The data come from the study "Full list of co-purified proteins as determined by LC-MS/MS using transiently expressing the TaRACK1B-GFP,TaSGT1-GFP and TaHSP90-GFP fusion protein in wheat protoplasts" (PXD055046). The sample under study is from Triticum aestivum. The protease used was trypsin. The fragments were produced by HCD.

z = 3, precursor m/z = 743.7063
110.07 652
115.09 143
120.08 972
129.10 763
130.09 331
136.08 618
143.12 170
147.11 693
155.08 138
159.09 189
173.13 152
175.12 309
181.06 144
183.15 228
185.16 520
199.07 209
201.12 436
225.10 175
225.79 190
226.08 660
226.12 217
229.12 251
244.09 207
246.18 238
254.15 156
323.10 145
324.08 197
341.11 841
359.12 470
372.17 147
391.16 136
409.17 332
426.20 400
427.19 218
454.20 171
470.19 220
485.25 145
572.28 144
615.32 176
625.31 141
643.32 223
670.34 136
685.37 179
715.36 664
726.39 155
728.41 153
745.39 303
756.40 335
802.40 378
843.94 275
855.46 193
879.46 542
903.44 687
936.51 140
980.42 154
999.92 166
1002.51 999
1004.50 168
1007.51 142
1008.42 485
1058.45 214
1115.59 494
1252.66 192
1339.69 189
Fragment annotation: y1 at 147.11 | y2 at 246.18 | y6 at 715.36 | y7 at 802.40 | y8 at 903.44 | y9 at 1002.51 | y10 at 1115.59 | y11 at 1252.66 | y12 at 1339.69 | y12^2 at 670.34 | y15^2 at 843.94 | y16^2 at 879.46 | b2 at 244.09 | b3 at 359.12 | y1-18 at 129.10 | y1-17 at 130.09 | b2-18 at 226.08 | b3-18 at 341.11 | b4-18 at 454.20 | int. SL-28 at 173.13 | int. SL at 201.12 | int. SH at 225.10 | int. PQ at 226.12 | int. DI at 229.12 | int. FSH at 372.17 | int. PQDE at 470.19 | int. LFSH at 485.25 | imm H at 110.07 | imm F at 120.08
Best hit: ENDIASLFSHIVTSPQDEVK
P(correct): 99%
Chemical formula: C97H153N25O35
Monoisotopic mass: 2228.0961 Da
Explained intensity: 61%
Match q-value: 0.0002